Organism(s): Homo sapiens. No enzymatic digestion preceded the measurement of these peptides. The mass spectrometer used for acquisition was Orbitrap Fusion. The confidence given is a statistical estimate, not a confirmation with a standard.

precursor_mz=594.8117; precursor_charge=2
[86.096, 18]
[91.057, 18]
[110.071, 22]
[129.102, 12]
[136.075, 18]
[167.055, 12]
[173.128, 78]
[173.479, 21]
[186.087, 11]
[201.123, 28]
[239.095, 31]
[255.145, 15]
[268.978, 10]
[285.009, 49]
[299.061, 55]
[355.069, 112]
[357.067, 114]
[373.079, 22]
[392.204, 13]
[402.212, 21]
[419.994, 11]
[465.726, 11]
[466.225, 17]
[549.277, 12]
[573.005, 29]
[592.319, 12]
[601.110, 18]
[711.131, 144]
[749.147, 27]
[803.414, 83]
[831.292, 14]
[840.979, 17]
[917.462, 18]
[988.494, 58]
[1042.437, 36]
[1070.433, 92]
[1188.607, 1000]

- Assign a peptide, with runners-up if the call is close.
  SIANPNSLHHV
Certainty: firm, 99%
Alternative assignments: none found

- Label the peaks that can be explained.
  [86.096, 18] Imm-L/I
[91.057, 18] unknown
[110.071, 22] Imm-H
[129.102, 12] unknown
[136.075, 18] unknown
[167.055, 12] unknown
[173.128, 78] a2
[173.479, 21] unknown
[186.087, 11] unknown
[201.123, 28] b2
[239.095, 31] unknown
[255.145, 15] y2
[268.978, 10] unknown
[285.009, 49] unknown
[299.061, 55] unknown
[355.069, 112] unknown
[357.067, 114] unknown
[373.079, 22] unknown
[392.204, 13] y3
[402.212, 21] y7 2+
[419.994, 11] unknown
[465.726, 11] unknown
[466.225, 17] b5-NH3
[549.277, 12] unknown
[573.005, 29] unknown
[592.319, 12] y5
[601.110, 18] unknown
[711.131, 144] unknown
[749.147, 27] unknown
[803.414, 83] y7
[831.292, 14] unknown
[840.979, 17] unknown
[917.462, 18] y8
[988.494, 58] y9
[1042.437, 36] unknown
[1070.433, 92] unknown
[1188.607, 1000] parent

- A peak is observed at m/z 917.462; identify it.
  The peak at m/z 917.462 belongs to y8, i.e. the last 8 residues (NPNSLHHV), charge 1+.

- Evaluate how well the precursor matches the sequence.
  With a calculated m/z of 594.8096, the error comes to +3.5 ppm.